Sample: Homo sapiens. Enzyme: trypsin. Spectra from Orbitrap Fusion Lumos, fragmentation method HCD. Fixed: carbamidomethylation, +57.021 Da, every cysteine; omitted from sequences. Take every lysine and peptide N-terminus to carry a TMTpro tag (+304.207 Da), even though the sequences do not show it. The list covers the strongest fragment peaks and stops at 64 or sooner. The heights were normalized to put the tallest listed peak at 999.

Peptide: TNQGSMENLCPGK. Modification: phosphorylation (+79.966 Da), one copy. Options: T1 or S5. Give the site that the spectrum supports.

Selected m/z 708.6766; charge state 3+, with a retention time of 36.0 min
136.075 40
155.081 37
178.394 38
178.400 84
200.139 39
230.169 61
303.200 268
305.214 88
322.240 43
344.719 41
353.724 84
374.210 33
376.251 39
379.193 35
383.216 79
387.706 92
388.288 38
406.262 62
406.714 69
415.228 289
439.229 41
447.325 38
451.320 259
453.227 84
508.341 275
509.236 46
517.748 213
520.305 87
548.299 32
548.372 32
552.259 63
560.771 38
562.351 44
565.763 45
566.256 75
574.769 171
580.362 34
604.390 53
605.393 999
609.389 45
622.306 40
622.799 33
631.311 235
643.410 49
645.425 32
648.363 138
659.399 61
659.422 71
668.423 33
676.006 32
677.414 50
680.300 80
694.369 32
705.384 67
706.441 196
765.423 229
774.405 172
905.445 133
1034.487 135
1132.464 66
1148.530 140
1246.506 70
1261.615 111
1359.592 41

Evidence: b2 at 520.305, b3 at 648.363 and b4 at 705.384. Fits S5. Does not fit T1. It is on S5, making the peptide TNQGS[Phospho]MENLCPGK.

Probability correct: 99%
Assignments: 605.393: y3, 508.341: y2, 303.200: y3^2, 451.320: y1, 765.423: y4, 774.405: b5-H3PO4, 1148.530: b8-H3PO4, 648.363: b3, 1034.487: b7-H3PO4, 905.445: b6-H3PO4, 1261.615: b9-H3PO4, 305.214: whole tag, 520.305: b2, 383.216: y4^2, 1246.506: b8, 705.384: b4, 1132.464: b7, 406.262: b1, 1359.592: b9, 155.081: internal PG